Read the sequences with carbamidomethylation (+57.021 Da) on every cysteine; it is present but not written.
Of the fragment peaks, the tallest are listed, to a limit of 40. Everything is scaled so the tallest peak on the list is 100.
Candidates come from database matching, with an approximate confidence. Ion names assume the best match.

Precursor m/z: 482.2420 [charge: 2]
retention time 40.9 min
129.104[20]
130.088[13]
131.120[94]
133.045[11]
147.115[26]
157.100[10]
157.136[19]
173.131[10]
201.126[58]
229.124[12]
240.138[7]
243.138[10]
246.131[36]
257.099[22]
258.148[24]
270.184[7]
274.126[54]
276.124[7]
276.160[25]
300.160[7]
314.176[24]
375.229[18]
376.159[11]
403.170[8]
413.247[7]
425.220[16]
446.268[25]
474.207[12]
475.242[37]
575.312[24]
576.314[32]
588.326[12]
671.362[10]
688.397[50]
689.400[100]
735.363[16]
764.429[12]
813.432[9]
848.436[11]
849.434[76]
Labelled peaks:
147.115  y1
475.242  y4
588.326  y5
735.363  y6
229.124  b2
376.159  b3
129.104  y1-H2O
130.088  y1-NH3
671.362  y6-CH4SO
201.126  a2
133.045  Imm-C(cam)
Ranked matches:
1. DIM[Oxidation]LPCAK, probability 99%
Modified residues: oxidation on M3 | Theoretical neutral mass: 962.4565 Da | Mass error: +13.4 ppm | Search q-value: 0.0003 | Organism: Brochothrix thermosphacta | Measured neutral mass: 962.469 Da

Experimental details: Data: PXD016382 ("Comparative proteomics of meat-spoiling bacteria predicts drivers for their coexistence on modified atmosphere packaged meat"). Conditions of this sample: material: bacterial cells; medium: meat simulation medium; time: exponential growth phase. Digested with trypsin. Acquired on Q Exactive HF-X with HCD.